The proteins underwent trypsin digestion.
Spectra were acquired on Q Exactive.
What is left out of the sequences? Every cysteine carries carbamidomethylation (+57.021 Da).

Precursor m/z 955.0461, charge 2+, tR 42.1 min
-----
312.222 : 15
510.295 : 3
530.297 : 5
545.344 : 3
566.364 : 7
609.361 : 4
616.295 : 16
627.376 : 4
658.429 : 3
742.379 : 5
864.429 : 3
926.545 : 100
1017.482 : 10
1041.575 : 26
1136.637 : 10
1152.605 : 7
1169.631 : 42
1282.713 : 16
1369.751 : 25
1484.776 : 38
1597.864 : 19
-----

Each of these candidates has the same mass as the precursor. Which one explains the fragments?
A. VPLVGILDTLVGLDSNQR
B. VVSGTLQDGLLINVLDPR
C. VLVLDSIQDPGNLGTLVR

C; VLVLDSIQDPGNLGTLVR. The matched b and y ions number 0 for A, 0 for B and 10 for C.

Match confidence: 0.99
Fragment matches:
926.545 → y9
1169.631 → y11
1484.776 → y14
1041.575 → y10
1369.751 → y13
1597.864 → y15
1282.713 → y12
1152.605 → y11-NH3
609.361 → b6-H2O
627.376 → b6
545.344 → y5
658.429 → y6